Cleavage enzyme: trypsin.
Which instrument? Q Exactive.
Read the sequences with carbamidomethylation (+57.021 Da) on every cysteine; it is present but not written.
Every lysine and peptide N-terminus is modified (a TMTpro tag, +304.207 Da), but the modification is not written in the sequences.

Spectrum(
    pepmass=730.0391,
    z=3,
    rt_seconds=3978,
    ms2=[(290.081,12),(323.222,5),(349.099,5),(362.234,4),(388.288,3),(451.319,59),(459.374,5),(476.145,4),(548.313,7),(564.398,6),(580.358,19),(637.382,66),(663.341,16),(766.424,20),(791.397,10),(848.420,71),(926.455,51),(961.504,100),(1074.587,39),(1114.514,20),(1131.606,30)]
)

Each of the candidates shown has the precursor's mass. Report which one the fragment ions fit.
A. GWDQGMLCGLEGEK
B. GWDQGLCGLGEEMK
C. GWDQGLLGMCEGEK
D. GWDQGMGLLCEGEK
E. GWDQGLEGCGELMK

The answer is C, GWDQGLLGMCEGEK.

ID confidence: 0.99
Ions assigned: b6 (961.504), b5 (848.420), y3 (637.382), y1 (451.319), y5 (926.455), b7 (1074.587), b8 (1131.606), y4 (766.424), y7 (1114.514), y2 (580.358), b3 (663.341), internal CE (290.081), b4 (791.397), b2 (548.313), internal GMC (349.099), internal CEGE (476.145), b1 (362.234)